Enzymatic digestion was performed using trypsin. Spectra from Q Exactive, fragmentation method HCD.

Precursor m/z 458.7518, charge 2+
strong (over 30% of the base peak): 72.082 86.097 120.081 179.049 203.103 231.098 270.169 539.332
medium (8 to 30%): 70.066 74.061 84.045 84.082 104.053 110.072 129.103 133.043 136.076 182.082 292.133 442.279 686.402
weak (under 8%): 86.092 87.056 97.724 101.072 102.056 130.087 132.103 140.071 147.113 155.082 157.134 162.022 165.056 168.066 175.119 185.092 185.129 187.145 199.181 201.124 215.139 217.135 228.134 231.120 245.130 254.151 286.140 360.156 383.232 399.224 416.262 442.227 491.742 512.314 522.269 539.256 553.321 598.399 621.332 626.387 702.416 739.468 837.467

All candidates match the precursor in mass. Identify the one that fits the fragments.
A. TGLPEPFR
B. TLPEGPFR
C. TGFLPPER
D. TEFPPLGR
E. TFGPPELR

It's D: TEFPPLGR. b and y ions that find a matching peak: 1 for A, 2 for B, 1 for C, 6 for D and 1 for E.

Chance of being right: 0.95
Peak labels: 175.119 [y1+], 442.279 [y4+], 539.332 [y5+], 270.169 [y5++], 686.402 [y6+], 231.098 [b2+], 399.224 [y7-H2O++], 360.156 [b3-H2O+], 74.061 [a1+], 203.103 [a2+], 217.135 [internal FP-CO], 245.130 [internal FP], 70.066 [imm P], 84.045 [imm E-H2O], 86.097 [imm L/I], 102.056 [imm E], 120.081 [imm F]